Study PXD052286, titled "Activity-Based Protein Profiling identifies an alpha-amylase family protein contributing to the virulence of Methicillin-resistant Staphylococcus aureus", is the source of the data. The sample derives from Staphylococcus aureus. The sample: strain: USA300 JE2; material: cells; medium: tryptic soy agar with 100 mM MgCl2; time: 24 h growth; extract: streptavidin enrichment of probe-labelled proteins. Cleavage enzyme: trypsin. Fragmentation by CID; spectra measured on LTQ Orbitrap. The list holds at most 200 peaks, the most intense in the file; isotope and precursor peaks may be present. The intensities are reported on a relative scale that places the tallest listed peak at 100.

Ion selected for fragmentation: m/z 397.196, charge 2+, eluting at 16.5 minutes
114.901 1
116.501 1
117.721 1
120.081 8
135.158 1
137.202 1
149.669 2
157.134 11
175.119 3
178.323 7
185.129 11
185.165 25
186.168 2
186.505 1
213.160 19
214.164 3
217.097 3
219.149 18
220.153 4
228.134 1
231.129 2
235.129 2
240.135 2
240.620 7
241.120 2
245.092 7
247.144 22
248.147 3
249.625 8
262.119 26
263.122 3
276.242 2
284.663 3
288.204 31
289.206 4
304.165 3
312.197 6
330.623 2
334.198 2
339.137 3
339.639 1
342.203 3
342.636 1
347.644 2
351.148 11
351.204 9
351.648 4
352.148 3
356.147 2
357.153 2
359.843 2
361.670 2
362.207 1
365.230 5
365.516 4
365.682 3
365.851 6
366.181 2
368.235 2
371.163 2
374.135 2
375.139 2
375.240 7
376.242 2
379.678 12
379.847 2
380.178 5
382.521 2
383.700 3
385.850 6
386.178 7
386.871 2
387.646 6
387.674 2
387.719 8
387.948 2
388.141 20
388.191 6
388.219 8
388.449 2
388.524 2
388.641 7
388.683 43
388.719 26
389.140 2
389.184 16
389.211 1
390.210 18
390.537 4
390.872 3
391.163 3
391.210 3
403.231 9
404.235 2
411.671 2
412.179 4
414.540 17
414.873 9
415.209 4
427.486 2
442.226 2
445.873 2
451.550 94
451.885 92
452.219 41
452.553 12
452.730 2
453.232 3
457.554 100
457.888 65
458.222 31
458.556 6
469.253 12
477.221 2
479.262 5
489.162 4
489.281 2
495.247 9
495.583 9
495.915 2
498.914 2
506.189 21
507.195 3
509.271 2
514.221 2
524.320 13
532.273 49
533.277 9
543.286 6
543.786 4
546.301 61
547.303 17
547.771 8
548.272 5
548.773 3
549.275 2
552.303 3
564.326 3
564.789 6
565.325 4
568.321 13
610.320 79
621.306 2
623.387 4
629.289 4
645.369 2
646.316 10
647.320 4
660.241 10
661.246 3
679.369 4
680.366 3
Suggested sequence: FGGEVER
Reliability: toss-up
Other candidates: none
What each peak is: 120.08 (imm(F)) | 175.12 (y1+) | 262.12 (b3+) | 263.12 (b3+ isotope) | 304.17 (y2+) | 388.19 (precursor-H2O++) | 388.68 (precursor-NH3++) | 389.18 (precursor-NH3++ isotope) | 391.16 (b4+) | 403.23 (y3+) | 404.24 (y3+ isotope) | 532.27 (y4+) | 533.28 (y4+ isotope) | 629.29 (y6-NH3+) | 646.32 (y6+) | 647.32 (y6+ isotope)